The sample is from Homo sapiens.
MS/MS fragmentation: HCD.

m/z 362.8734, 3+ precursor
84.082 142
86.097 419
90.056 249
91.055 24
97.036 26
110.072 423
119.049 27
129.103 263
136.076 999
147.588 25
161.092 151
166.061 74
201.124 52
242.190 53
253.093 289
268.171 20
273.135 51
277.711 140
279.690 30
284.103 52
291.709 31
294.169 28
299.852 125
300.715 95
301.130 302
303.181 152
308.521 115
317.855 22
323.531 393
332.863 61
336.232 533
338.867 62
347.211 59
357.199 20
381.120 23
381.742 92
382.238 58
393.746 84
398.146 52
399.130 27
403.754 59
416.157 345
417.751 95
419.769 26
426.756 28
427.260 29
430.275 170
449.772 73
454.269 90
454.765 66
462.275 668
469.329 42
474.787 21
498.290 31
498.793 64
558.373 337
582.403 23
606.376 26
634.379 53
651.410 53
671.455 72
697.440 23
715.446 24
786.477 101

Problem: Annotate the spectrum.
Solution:
84.082	Imm-K-NH3
86.097	Imm-L/I
90.056	y1
110.072	Imm-H
136.076	Imm-Y
161.092	y2
253.093	int. HD
273.135	a2
279.690	y5 2+
301.130	b2
308.521	y8 3+
336.232	y6 2+
357.199	precursor-NH3 3+
393.746	y7 2+
398.146	b3-H2O
416.157	b3
430.275	y4
462.275	y8 2+
469.329	int. KRIA
558.373	y5
671.455	y6
786.477	y7

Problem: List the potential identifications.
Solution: YHDIKRIAA
Estimated confidence: firm